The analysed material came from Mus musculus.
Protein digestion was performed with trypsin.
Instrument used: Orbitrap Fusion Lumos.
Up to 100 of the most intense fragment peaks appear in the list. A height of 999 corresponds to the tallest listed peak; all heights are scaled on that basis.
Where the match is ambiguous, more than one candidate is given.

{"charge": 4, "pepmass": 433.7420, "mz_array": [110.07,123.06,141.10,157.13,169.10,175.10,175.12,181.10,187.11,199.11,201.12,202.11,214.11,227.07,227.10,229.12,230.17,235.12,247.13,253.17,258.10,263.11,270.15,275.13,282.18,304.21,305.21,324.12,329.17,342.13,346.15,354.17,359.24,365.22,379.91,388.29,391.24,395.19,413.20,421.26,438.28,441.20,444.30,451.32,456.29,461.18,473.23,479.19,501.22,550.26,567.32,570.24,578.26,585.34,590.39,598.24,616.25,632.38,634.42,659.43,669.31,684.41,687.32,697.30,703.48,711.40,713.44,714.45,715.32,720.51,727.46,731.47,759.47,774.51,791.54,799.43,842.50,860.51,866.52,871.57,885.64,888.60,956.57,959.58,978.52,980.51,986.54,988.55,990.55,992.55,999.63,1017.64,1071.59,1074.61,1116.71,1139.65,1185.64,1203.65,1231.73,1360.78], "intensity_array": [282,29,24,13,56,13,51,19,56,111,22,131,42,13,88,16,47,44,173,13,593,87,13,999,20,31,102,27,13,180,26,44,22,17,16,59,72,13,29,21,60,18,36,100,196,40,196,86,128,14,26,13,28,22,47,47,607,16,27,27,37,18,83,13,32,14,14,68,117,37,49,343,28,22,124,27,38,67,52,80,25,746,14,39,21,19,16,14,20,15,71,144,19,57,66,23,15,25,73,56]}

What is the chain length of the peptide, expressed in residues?
12 residues in total.

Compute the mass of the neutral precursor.
1730.939 Da, from (m/z − 1.00728) × 4.

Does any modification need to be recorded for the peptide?
Yes, the peptide carries a TMTpro tag on K12.

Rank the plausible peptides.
{"HHPEDVEPALRK(+304.21)": "very strong, 99%"}

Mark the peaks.
mz,ion
110.07,H immonium
141.10,internal PA-CO
169.10,internal PA
199.11,internal PE-CO
201.12,internal VE-CO
227.10,internal PE
229.12,internal VE
235.12,internal HP
247.13,a2
275.13,b2
282.18,internal PAL
304.21,y2++
305.21,cleaved tag
324.12,internal PED-H2O
342.13,internal PED
354.17,b3-H2O
438.28,internal PALR
441.20,internal PEDV
451.32,y1
473.23,a4
479.19,internal HPED
501.22,b4
570.24,internal PEDVE
590.39,y2-NH3
598.24,b5-H2O
616.25,b5
687.32,a6
697.30,b6-H2O
703.48,y3-NH3
715.32,b6
720.51,y3
774.51,y4-NH3
791.54,y4
871.57,y5-NH3
888.60,y5
999.63,y6-H2O
1017.64,y6
1116.71,y7
1231.73,y8
1360.78,y9

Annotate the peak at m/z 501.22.
m/z 501.22, ion b4, the first 4 residues (HHPE), charge 1+.

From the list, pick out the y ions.
y1, y2, y3, y4, y5, y6, y7, y8 and y9.